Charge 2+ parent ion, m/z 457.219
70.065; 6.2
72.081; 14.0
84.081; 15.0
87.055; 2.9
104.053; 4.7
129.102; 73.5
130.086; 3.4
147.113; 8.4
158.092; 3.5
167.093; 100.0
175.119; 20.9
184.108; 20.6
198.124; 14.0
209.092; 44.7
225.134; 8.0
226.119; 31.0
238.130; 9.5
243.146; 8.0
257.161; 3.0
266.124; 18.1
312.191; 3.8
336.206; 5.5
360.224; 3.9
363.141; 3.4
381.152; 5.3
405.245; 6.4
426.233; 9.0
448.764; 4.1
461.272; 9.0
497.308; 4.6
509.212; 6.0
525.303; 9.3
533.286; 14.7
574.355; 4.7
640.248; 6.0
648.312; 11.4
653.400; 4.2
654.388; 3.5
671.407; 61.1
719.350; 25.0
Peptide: H(cam)ADQMVR
Confidence: 55%
Next best: (cam)-HADQMVR, 35%
Same sequence; the site is what is uncertain.
Protein match: Large ribosomal subunit protein uL1 (rplA, P56029) | Taxon: Helicobacter pylori | Precursor neutral mass: 912.423 Da
Assignments (first sequence):
70.065; 6.2 "n/a"
72.081; 14.0 "imm(V)"
84.081; 15.0 "n/a"
87.055; 2.9 "n/a"
104.053; 4.7 "imm(M)"
129.102; 73.5 "n/a"
130.086; 3.4 "n/a"
147.113; 8.4 "n/a"
158.092; 3.5 "y1-17"
167.093; 100.0 "a1"
175.119; 20.9 "y1"
184.108; 20.6 "n/a"
198.124; 14.0 "n/a"
209.092; 44.7 "n/a"
225.134; 8.0 "n/a"
226.119; 31.0 "n/a"
238.130; 9.5 "a2"
243.146; 8.0 "n/a"
257.161; 3.0 "y2-17"
266.124; 18.1 "b2"
312.191; 3.8 "n/a"
336.206; 5.5 "n/a"
360.224; 3.9 "n/a"
363.141; 3.4 "b3-18"
381.152; 5.3 "b3"
405.245; 6.4 "n/a"
426.233; 9.0 "n/a"
448.764; 4.1 "n/a"
461.272; 9.0 "n/a"
497.308; 4.6 "n/a"
509.212; 6.0 "b4"
525.303; 9.3 "n/a"
533.286; 14.7 "y4"
574.355; 4.7 "n/a"
640.248; 6.0 "b5"
648.312; 11.4 "y5"
653.400; 4.2 "n/a"
654.388; 3.5 "n/a"
671.407; 61.1 "n/a"
719.350; 25.0 "y6"

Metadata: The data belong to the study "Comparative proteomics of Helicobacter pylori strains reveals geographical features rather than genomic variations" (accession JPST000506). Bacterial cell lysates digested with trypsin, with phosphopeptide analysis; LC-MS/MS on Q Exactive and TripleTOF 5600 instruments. Conditions of this sample: organism: Helicobacter pylori. The protein sample was treated with trypsin for digestion.